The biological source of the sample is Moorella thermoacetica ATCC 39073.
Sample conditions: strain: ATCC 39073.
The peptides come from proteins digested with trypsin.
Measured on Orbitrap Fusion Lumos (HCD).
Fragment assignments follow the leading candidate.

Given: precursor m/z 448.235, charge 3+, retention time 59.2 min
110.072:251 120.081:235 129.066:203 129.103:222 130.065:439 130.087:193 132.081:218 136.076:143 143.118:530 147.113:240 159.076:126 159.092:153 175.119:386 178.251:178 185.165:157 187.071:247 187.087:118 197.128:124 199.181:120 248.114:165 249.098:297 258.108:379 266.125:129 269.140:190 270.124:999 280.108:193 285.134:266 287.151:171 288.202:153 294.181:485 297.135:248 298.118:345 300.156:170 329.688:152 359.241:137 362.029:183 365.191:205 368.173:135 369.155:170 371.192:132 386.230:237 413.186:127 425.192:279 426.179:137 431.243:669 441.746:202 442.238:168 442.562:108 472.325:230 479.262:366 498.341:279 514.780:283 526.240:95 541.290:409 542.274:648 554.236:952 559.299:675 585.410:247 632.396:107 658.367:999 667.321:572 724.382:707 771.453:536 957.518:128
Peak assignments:
y1 147.11
y2 294.18
y3 431.24
y4 559.30
y5 658.37
y5++ 329.69
y6 771.45
y6++ 386.23
y8 957.52
y8++ 479.26
y9++ 514.78
y1-H2O 129.10
y1-NH3 130.09
y4-H2O 541.29
y4-NH3 542.27
y7-H2O++ 441.75
b2-H2O 297.14
b2-NH3 298.12
b3-H2O 368.17
b3-NH3 369.16
b4-H2O 425.19
b4-NH3 426.18
b5-H2O 554.24
b6-H2O 667.32
a2 287.15
precursor-NH3+++ 442.56
int AG 129.07
int GE-CO 159.08
int GE 187.07
int AGE 258.11
int QH 266.13
int HF 285.13
int GEL 300.16
int VQH 365.19
int AGEL 371.19
imm. H 110.07
imm. F 120.08
imm. W 159.09
Possible identities: {"QWAGELVQHFK": 0.99}
PTMs: none
Molecular formula: C63H91N17O16
Monoisotopic mass: 1341.6830 Da
Intensity explained: 64%
Bonds covered: 8 of 10
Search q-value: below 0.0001